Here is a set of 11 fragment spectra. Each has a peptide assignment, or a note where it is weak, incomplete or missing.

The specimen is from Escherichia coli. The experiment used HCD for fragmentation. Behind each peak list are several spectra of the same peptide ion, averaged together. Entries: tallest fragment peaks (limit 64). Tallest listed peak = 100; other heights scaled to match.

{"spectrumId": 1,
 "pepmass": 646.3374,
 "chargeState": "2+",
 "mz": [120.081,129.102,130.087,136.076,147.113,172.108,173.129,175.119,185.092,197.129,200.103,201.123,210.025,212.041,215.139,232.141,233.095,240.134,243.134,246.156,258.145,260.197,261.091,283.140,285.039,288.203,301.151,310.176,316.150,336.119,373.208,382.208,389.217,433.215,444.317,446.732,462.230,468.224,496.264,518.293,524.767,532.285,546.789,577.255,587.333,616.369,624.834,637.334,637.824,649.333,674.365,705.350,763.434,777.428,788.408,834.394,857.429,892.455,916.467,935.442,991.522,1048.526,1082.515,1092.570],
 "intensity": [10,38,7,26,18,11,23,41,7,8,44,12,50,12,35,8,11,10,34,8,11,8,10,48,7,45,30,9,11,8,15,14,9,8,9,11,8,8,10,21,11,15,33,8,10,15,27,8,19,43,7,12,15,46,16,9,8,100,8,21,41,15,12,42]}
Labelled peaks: 892.455 is y7, 283.140 is b3-H2O, 777.428 is y6, 288.203 is y2, 200.103 is b2, 649.333 is y5, 1092.570 is y9, 991.522 is y8, 175.119 is y1, 215.139 is internal EL-CO, 243.134 is internal EL, 546.789 is y9++, 301.151 is b3, 173.129 is internal VT-CO, 518.293 is y4, 637.824 is precursor-NH3++, 382.208 is b4-H2O, 201.123 is internal VT, 172.108 is a2, 233.095 is internal MT, 446.732 is y7++, 316.150 is internal TVD, 496.264 is y8++, 389.217 is y6++, 637.334 is precursor-H2O++
Candidate peptides:
1. [Carbamyl]-GVTVDKMTELR (99%)
Modified residues: carbamylation on the N-terminus | Explained intensity: 59%

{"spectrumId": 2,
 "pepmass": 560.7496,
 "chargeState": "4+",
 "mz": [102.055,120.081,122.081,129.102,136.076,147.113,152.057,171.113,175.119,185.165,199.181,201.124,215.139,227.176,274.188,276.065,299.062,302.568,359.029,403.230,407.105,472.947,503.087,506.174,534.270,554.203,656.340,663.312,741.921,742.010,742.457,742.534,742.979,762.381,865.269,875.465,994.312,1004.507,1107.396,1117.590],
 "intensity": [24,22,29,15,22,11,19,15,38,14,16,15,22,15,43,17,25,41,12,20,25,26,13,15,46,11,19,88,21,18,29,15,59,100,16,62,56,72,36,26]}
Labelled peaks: 762.381 is y6, 663.312 is y5, 1004.507 is y8, 875.465 is y7, 534.270 is y4, 274.188 is y2, 175.119 is y1, 1117.590 is y9, 102.055 is Imm-E, 403.230 is y3, 276.065 is b2, 199.181 is internal LL-CO, 227.176 is internal LL
Candidate peptides:
1. C[Carbamidomethyl]DM[Oxidation]VDDEELLELVEMEVR (99%)
Modified residues: carbamidomethylation on C1 and oxidation on M3 | Explained intensity: 48%

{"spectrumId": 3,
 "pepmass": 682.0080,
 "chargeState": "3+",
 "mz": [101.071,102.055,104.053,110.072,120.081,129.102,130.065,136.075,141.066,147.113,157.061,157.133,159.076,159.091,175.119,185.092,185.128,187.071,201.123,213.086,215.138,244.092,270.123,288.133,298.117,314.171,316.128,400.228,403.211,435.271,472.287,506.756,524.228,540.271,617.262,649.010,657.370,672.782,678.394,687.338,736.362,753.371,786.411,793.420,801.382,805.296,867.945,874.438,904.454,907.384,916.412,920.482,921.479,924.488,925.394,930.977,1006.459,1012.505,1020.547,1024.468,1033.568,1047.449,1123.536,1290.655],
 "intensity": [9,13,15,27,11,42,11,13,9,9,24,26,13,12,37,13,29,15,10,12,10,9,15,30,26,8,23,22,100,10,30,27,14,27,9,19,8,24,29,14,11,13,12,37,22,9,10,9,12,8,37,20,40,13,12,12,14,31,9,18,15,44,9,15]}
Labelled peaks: 921.479 is y8, 175.119 is y1, 793.420 is y7, 678.394 is y6, 110.072 is Imm-H, 1024.468 is b11, 187.071 is b2, 1006.459 is b11-H2O, 159.076 is a2, 102.055 is Imm-E, 925.394 is b10, 904.454 is y8-NH3, 120.081 is Imm-F, 435.271 is y3, 101.071 is Imm-Q, 244.092 is b3, 1123.536 is b12, 1020.547 is y9, 907.384 is b10-H2O
Candidate peptides:
1. GEGESVHAGTVVQDGSVLFR (90%)
Modified residues: none | Explained intensity: 27%

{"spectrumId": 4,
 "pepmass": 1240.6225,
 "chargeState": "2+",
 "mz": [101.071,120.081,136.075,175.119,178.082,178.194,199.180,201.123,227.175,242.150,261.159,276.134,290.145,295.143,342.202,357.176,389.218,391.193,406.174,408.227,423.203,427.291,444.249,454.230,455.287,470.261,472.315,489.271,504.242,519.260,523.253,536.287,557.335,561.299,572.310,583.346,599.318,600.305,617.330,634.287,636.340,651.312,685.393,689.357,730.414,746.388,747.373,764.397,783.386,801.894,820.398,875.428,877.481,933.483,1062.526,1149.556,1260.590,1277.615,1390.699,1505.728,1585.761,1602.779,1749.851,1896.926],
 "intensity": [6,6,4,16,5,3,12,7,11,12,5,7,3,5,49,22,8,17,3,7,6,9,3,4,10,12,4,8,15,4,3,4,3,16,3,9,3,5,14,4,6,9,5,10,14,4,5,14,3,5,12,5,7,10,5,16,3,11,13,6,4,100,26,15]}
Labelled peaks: 1602.779 is y14, 342.202 is b3, 1749.851 is y15, 357.176 is internal DLQ, 391.193 is y3, 561.299 is y5, 175.119 is y1, 1149.556 is y10, 1896.926 is y16, 1390.699 is y12, 242.150 is internal LQ, 199.180 is a2, 820.398 is y7, 1277.615 is y11, 227.175 is b2, 689.357 is y6, 455.287 is b4, 933.483 is y8, 427.291 is a4, 120.081 is Imm-F, 101.071 is Imm-Q, 1505.728 is y13, 295.143 is internal FF, 875.428 is y15++, 1062.526 is y9, 801.894 is y14++, 1585.761 is y14-NH3, 454.230 is internal PDLQ, 290.145 is y2, 1260.590 is y11-NH3
Candidate peptides:
1. LIDLQ[Deamidated]FFPDLQSELMQGITDR (99%)
Modified residues: deamidation on Q5 | Explained intensity: 67%

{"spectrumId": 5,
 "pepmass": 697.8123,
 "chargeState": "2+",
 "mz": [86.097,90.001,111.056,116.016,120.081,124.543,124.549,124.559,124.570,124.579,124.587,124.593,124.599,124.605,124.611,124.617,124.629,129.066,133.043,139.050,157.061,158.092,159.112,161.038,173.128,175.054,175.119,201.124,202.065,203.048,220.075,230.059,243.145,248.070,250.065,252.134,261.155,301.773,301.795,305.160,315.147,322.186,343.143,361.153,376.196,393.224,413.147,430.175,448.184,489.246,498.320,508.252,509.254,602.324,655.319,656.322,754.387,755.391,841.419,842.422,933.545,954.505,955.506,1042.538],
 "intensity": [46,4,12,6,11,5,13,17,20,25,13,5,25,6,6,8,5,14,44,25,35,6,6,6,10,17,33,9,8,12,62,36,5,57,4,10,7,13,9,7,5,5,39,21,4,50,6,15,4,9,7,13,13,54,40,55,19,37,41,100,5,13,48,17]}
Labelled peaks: 393.224 is y3, 86.097 is Imm-L/I, 133.043 is Imm-C(cam), 841.419 is y7, 655.319 is y5, 343.143 is b3-H3PO4, 175.119 is y1, 754.387 is y6, 954.505 is y8, 508.252 is y4, 120.081 is Imm-F, 305.160 is y2-NH3, 158.092 is y1-NH3, 322.186 is y2, 376.196 is y3-NH3
Candidate peptides:
1. LC[Carbamidomethyl]S[Phospho]LSVFDAFR (98%)
Modified residues: carbamidomethylation on C2 and phosphorylation on S3 | Explained intensity: 29%

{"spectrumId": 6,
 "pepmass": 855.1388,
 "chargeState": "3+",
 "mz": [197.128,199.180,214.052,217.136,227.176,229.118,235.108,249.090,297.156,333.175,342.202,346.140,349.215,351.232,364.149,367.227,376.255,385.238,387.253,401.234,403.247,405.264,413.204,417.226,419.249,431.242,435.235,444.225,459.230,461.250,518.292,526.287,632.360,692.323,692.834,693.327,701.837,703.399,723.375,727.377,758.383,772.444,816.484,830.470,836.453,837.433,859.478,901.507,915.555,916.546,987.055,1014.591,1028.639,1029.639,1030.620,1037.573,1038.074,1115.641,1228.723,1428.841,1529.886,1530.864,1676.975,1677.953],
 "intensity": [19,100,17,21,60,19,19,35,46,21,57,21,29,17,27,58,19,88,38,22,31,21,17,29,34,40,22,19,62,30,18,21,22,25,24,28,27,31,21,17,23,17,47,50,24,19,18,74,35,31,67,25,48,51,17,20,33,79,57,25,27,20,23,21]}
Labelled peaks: 199.180 is a2, 227.176 is b2, 342.202 is b3, 830.470 is y15-H2O++, 1038.074 is y19++, 632.360 is y5, 1677.953 is y15, 333.175 is y3, 1530.864 is y14
Candidate peptides:
1. LLDFTPAQFTSLLTLAAQLK[Carboxymethyl]ADK (90%)
Modified residues: carboxymethylation on K20 | Explained intensity: 18%

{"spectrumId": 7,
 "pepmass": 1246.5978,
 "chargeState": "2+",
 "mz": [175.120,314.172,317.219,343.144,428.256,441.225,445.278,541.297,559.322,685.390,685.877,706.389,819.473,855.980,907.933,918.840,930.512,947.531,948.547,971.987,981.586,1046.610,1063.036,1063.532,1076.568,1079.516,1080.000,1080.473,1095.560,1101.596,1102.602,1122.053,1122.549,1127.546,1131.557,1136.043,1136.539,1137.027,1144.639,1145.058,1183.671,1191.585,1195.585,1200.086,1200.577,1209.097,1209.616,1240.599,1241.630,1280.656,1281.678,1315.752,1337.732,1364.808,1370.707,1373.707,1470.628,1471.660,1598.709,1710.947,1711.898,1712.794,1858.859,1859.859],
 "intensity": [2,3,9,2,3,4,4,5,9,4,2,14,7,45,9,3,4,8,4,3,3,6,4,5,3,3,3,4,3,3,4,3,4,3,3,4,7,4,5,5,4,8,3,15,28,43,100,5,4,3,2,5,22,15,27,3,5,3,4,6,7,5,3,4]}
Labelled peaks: 1337.732 is y12, 706.389 is y6, 317.219 is y3, 559.322 is y5, 947.531 is y8, 819.473 is y7, 1046.610 is y9, 445.278 is y4, 948.547 is y8 M+1, 930.512 is y8-NH3
Candidate peptides:
1. EYC[Carbamidomethyl]IKPM[Oxidation]NCPGHVQIFNQGLK (90%)
Modified residues: carbamidomethylation on C3 and oxidation on M7 | Explained intensity: 16%

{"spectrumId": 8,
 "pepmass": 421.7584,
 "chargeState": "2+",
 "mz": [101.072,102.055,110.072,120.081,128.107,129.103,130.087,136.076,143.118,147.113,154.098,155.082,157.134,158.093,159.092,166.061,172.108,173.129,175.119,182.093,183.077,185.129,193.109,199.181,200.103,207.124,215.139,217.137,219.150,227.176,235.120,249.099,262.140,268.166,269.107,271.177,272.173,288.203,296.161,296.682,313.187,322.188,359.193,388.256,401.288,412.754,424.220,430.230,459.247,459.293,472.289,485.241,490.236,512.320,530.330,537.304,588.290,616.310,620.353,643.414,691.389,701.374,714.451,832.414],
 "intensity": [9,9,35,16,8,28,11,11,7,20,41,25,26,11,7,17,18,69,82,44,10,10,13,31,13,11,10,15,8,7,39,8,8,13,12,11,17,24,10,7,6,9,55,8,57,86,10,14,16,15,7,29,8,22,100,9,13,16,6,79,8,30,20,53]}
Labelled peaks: 530.330 is y4, 412.754 is precursor-H2O++, 175.119 is y1, 643.414 is y5, 401.288 is y3, 182.093 is b2-H2O, 199.181 is internal LI-CO, 157.134 is internal AI-CO, 288.203 is y2, 512.320 is y4-H2O, 714.451 is y6, 172.108 is a2, 200.103 is b2, 271.177 is y2-NH3, 158.093 is y1-NH3, 296.161 is b3-NH3, 185.129 is internal AI, 424.220 is b4-H2O, 183.077 is b2-NH3, 537.304 is b5-H2O, 102.055 is Imm-E, 101.072 is a1, 227.176 is internal LI, 313.187 is b3
Candidate peptides:
1. QAIELIR (99%)
Modified residues: none | Explained intensity: 49%

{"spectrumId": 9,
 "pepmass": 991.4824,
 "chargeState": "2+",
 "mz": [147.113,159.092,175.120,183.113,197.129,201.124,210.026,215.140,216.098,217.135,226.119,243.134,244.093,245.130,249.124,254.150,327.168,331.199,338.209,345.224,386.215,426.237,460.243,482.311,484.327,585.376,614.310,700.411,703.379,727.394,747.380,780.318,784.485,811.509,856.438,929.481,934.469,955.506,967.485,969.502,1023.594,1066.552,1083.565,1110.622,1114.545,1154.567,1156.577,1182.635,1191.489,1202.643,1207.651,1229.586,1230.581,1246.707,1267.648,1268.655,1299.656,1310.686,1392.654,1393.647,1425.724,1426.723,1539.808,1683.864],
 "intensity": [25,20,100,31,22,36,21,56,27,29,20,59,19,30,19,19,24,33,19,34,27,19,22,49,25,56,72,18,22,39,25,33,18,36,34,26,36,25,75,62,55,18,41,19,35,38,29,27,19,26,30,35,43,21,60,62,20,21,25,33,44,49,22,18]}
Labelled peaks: 934.469 is y8, 331.199 is y3, 147.113 is y1, 460.243 is y4, 249.124 is b2
Candidate peptides:
1. FTGEVS[Formyl]LTGQPFVMEPSK (60%)
2. FTGEVSLT[Formyl]GQPFVMEPSK (25%)
3. something unlisted (15%)

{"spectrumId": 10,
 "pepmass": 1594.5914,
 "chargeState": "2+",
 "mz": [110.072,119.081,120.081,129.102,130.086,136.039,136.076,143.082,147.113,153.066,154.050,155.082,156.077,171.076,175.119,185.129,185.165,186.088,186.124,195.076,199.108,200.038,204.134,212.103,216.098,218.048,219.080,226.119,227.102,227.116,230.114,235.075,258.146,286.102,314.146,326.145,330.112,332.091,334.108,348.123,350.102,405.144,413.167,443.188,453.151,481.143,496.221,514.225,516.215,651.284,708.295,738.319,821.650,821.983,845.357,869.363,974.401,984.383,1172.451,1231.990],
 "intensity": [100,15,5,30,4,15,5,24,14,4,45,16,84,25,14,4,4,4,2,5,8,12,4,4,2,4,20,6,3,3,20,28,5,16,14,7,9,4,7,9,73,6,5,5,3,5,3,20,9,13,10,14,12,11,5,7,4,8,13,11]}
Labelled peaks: 110.072 is Imm-H, 156.077 is y1, 350.102 is b3, 235.075 is b2, 171.076 is b2-CH4SO, 219.080 is internal MS, 514.225 is y5, 230.114 is internal TQ, 286.102 is b3-CH4SO, 738.319 is y7, 314.146 is y3, 1172.451 is y11, 651.284 is y6, 330.112 is internal DMT-H2O, 348.123 is internal DMT, 199.108 is internal PE-CO, 984.383 is y9, 869.363 is y8, 334.108 is internal EGM[Oxidation], 226.119 is internal QP, 443.188 is y4, 413.167 is internal PEGE, 481.143 is b4, 212.103 is internal TQ-H2O, 332.091 is b3-H2O, 227.116 is y2, 496.221 is y5-H2O, 453.151 is a4, 227.102 is internal PE
Candidate peptides:
1. SM[Oxidation]DMTQPEGEHSAHEGM[Oxidation]EGMDMSHAESAH (70%)
2. SM[Oxidation]DM[Oxidation]TQPEGEHSAHEGMEGMDMSHAESAH (5%)
3. SMDM[Oxidation]TQPEGEHSAHEGM[Oxidation]EGMDMSHAESAH (5%)
4. something unlisted (20%)

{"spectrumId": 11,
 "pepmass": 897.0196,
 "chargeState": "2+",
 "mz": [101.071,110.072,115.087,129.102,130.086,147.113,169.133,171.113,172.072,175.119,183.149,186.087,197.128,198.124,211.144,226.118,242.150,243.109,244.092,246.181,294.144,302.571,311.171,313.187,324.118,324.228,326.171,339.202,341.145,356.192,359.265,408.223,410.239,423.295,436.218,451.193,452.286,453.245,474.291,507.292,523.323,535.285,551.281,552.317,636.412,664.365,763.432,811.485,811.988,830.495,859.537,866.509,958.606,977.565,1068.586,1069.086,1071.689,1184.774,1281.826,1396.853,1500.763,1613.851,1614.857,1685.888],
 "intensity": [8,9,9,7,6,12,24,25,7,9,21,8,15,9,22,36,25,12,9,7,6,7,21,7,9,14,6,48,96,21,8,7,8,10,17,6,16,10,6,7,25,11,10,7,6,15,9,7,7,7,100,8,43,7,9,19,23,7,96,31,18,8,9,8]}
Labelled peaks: 859.537 is y7, 341.145 is internal PQD, 1281.826 is y11, 958.606 is y8, 1396.853 is y12, 1071.689 is y9, 664.365 is internal PQDPLL, 324.228 is internal PLL, 551.281 is internal PQDPL, 423.295 is internal PLLV, 175.119 is y1, 101.071 is Imm-Q, 1184.774 is y10, 811.988 is y14++ M+1, 172.072 is b1, 811.485 is y14++, 326.171 is internal DPL
Candidate peptides:
1. [Carbamyl]-QPQDPLLVPLFTLIR (99%)
Modified residues: carbamylation on the N-terminus | Explained intensity: 44%